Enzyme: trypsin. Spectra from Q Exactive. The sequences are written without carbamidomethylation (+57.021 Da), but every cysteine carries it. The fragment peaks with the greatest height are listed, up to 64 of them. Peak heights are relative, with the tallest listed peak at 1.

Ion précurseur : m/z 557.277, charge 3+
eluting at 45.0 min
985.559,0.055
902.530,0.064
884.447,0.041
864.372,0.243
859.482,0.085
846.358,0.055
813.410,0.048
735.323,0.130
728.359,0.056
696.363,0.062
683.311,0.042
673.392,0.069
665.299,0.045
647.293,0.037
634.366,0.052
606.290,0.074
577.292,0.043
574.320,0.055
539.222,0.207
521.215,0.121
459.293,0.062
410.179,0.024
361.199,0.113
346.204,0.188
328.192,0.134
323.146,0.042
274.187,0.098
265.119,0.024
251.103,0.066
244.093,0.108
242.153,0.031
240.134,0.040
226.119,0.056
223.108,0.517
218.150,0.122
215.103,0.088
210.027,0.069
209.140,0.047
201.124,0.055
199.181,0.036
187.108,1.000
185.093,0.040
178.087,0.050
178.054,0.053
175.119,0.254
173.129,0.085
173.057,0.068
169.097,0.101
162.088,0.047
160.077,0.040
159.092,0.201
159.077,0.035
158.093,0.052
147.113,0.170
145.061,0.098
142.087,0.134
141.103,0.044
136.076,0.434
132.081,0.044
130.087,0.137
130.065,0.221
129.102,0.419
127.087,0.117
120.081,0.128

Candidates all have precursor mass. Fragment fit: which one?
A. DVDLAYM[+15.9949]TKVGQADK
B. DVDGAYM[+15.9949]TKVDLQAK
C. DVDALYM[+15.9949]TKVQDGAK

DVDGAYM[+15.9949]TKVDLQAK, listed as B. Looking at matched b and y ions, we get 3 for A, 8 for B and 4 for C.

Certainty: 0.99
Matched peaks: {"187.11": "a2+", "136.08": "Imm-Y", "129.10": "y1-H2O+", "147.11": "y1+", "130.09": "y1-NH3+", "328.19": "y6-H2O++", "218.15": "y2+", "244.09": "DGA internal", "215.10": "b2+", "673.39": "y6+", "902.53": "y8+", "459.29": "y4+", "696.36": "y13-CH4SO++", "728.36": "y13++", "201.12": "y2-NH3+", "574.32": "y5+"}